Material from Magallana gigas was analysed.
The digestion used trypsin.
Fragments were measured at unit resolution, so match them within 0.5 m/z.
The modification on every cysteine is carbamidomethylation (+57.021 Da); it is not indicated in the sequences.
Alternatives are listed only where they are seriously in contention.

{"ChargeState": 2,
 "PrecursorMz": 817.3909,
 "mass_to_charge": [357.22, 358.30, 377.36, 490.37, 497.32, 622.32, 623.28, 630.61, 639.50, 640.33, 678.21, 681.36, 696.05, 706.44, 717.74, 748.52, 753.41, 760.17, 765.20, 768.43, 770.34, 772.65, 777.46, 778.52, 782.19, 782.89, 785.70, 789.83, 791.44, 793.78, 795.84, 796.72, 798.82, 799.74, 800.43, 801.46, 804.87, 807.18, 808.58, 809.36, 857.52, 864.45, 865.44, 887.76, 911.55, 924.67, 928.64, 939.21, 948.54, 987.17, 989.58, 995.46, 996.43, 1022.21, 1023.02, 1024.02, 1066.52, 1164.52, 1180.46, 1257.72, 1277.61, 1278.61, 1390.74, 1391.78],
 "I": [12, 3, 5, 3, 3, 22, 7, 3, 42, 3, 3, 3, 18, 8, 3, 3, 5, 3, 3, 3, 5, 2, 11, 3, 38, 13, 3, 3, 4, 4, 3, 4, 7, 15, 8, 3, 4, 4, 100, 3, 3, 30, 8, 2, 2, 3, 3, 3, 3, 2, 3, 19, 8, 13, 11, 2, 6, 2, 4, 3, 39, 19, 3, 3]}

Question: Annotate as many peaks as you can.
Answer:
- 377.36: y3 +TEK
- 490.37: y4 +I
- 706.44: y6 +SE
- 777.46: y7 +A
- 864.45: y8 +S
- 995.46: y9 +M
- 1066.52: y10 +A
- 1277.61: y12 +PN
- 639.50: y12²⁺
- 1390.74: y13 +L
- 696.05: y13²⁺
- 357.22: b3 +QDL
- 770.34: b7
- 857.52: b8 +S
- 1257.72: b12
- 622.32: b6-NH3
- 808.58: p-H2O²⁺
- 358.30: b3 13C
- 623.28: b6-NH3 13C
- 778.52: y7 13C
- 865.44: y8 13C
- 996.43: y9 13C
- 1278.61: y12 13C
- 1391.78: y13 13C

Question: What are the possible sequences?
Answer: QDLPNAMSASEITEK (99%)

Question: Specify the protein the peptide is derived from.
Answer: RING-type E3 ubiquitin transferase (CGI_10020174, K1PTH4), residues 128 to 142 (shared; other genes: 2).

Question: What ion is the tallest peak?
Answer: At m/z 808.58 the ion is p-H2O²⁺, which denotes the whole peptide after loss of water.

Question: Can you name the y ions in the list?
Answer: y3, y4, y6, y7, y8, y9, y10, y12 and y13.

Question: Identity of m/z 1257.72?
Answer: m/z 1257.72 is b12: the first 12 residues (QDLPNAMSASEI), charge 1+.